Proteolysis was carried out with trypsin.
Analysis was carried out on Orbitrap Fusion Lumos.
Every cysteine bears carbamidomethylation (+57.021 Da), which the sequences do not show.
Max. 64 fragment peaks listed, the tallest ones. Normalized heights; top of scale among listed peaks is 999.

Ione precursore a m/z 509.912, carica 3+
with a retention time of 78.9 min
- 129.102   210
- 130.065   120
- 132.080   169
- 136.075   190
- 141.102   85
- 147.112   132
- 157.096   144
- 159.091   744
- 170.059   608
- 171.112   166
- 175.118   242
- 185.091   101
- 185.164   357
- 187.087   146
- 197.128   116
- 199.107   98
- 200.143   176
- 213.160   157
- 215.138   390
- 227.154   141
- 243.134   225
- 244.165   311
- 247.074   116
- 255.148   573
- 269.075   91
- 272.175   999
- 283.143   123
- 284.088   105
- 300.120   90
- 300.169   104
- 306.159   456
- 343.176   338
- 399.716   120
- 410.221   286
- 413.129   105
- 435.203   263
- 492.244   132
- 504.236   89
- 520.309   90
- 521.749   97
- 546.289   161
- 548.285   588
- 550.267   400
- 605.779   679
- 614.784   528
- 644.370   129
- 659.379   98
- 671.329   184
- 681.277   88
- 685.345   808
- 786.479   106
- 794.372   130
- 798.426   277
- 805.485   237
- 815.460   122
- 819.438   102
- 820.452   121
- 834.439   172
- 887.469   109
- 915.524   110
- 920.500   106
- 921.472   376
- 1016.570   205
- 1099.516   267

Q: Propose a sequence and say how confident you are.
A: WIEGDELHLEMR, probability 99%

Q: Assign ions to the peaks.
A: 159.091 is immonium W, 175.118 is y1, 215.138 is internal-IE-CO, 243.134 is internal-IE, 272.175 is a2, 300.169 is b2, 306.159 is y2, 343.176 is y5++, 399.716 is y6++, 435.203 is y3, 504.236 is precursor-NH3+++, 521.749 is y8++, 548.285 is y4, 550.267 is y9++, 605.779 is y10-H2O++, 614.784 is y10++, 671.329 is y11++, 685.345 is y5, 798.426 is y6, 1099.516 is y9

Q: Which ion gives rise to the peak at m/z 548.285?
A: The signal at m/z 548.285 is annotated y4: the last 4 residues (LEMR), charge 1+.

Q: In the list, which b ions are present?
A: b2.

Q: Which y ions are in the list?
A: y1, y2, y3, y4, y5, y6, y8, y9, y10 and y11.

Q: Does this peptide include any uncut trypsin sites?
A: No missed cleavages.